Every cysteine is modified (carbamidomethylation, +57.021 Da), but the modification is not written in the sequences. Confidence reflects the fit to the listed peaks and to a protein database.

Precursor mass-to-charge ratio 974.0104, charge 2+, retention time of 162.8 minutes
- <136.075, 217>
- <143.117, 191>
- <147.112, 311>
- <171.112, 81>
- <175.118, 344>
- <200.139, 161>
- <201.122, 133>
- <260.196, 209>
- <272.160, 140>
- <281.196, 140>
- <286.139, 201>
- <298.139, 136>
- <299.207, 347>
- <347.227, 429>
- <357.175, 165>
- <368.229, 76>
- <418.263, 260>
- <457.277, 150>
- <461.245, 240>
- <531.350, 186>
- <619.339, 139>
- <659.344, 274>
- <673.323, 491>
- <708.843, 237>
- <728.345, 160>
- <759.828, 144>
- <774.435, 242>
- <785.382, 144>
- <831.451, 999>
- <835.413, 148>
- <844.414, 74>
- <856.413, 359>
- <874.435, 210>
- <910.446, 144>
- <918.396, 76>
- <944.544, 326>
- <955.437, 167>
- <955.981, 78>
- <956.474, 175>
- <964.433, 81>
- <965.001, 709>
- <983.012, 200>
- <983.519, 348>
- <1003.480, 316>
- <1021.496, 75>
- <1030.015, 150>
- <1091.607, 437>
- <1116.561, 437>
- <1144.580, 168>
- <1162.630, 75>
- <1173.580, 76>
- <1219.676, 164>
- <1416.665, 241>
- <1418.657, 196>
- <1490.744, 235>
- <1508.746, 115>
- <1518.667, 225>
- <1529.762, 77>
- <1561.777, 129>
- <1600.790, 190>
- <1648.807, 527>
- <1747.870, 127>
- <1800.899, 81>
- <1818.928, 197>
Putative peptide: KAVSADSS(-h2o)GAFIGGGELASLK, probability 40% / KAVSAD(-h2o)SSGAFIGGGELASLK, probability 30% / KAVSADS(-h2o)SGAFIGGGELASLK, probability 15%
Neutral mass: 1946.006 Da
Peak identities, taking the likeliest candidate: internal AV-CO = 143.117, y1 = 147.112, internal AV = 171.112, b2 = 200.139, internal SL = 201.122, y2 = 260.196, internal LAS = 272.160, b3-H2O = 281.196, b3 = 299.207, y3 = 347.227, internal GGEL = 357.175, b4-H2O = 368.229, y4 = 418.263, b5 = 457.277, y5 = 531.350, b7 = 659.344, b16^2 = 708.843, b8 = 728.345, y8 = 774.435, b9 = 785.382, y9 = 831.451, b19-H2O^2 = 835.413, b19^2 = 844.414, b10 = 856.413, y19^2 = 874.435, y10 = 944.544, parent-H2O^2 = 965.001, b11 = 1003.480, y11 = 1091.607, b12 = 1116.561, y12 = 1162.630, b13 = 1173.580, y13 = 1219.676, b16 = 1416.665, y16 = 1490.744, b17 = 1529.762, y17 = 1561.777, b18 = 1600.790, y18 = 1648.807, y19 = 1747.870, b20 = 1800.899, y20 = 1818.928

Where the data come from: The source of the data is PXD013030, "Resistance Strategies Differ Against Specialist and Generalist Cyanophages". The sample: organism: Synechococcus; treatment: cyanophage infection. Proteins were proteolysed with trypsin. Spectra were recorded on Q Exactive using HCD fragmentation.